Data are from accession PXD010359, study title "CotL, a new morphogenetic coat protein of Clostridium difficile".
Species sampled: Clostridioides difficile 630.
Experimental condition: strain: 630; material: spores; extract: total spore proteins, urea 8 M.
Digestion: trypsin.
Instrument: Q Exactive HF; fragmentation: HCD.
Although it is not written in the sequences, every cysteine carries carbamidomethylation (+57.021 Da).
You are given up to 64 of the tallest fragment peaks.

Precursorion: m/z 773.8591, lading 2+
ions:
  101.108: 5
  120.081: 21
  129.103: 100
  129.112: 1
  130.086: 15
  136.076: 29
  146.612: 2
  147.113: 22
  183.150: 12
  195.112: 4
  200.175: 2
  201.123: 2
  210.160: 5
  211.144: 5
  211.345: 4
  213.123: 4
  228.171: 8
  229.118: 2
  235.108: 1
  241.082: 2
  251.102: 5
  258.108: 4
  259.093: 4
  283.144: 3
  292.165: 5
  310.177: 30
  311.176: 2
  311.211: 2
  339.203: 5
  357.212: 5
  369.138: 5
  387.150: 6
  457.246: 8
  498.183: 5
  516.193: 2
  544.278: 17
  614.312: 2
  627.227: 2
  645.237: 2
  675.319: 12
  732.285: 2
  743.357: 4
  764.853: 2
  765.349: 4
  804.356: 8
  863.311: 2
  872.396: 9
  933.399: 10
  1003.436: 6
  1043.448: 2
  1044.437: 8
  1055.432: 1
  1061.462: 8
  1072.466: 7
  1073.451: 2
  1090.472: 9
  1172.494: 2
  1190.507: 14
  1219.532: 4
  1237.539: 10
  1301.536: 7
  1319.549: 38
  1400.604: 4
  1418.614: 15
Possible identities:
* KVEEQEEMSFYK (99%)
Mods: none
Monoisotopic mass: 1545.7021 Da
Share of listed intensity explained: 90%
Bond coverage: 11 of 11
From protein: Iron-only hydrogenase,electron-transferring subunit HymB-like (CD630_34060, Q180Q4)
Observed mass: 1545.704 Da
Order not shown by the fragments: none
Annotated peaks: y1 = 147.113; y2 = 310.177; y3 = 457.246; y4 = 544.278; y5 = 675.319; y6 = 804.356; y7 = 933.399; y8 = 1061.462; y9 = 1190.507; y10 = 1319.549; y11 = 1418.614; b2 = 228.171; b3 = 357.212; b5 = 614.312; b6 = 743.357; b7 = 872.396; b8 = 1003.436; b9 = 1090.472; b10 = 1237.539; b11 = 1400.604; y1-H2O = 129.103; y1-NH3 = 130.086; y2-H2O = 292.165; y8-H2O = 1043.448; y8-NH3 = 1044.437; y9-H2O = 1172.494; y10-H2O = 1301.536; b2-H2O = 210.160; b2-NH3 = 211.144; b3-H2O = 339.203; b9-H2O = 1072.466; b9-NH3 = 1073.451; b10-H2O = 1219.532; a1 = 101.108; a2 = 200.175; p-H2O++ = 764.853; p-NH3++ = 765.349; int. VE-CO = 201.123; int. VE = 229.118; int. SF = 235.108; int. EE-H2O = 241.082; int. EQ = 258.108; int. EE = 259.093; int. EEQ-H2O = 369.138; int. EEQ = 387.150; int. EEQE = 516.193; imm F = 120.081; imm Y = 136.076